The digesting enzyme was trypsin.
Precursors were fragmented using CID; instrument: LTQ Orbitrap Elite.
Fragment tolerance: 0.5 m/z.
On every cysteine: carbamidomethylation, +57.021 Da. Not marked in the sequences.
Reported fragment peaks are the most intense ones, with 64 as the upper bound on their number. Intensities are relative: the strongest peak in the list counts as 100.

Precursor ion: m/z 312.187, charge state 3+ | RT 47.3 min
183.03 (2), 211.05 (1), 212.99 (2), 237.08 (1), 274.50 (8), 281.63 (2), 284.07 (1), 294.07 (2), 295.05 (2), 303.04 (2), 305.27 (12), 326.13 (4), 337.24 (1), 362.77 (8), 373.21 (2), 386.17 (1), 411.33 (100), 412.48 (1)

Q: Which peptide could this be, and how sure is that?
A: LPDVHVVR
Reliability: 0.99

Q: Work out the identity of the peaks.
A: y3 at 373.21 | y5++ at 305.27 | y6++ at 362.77 | y7++ at 411.33 | y7+++ at 274.50 | b3 at 326.13 | b4++ at 212.99 | b5++ at 281.63

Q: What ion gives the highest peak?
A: The identity of the m/z 411.33 peak is y7++: the last 7 residues (PDVHVVR), charge 2+.

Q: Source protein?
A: N-acetyldiaminopimelate deacetylase (HNR31_000934, A0A7W0BZI7), residues 308 to 315.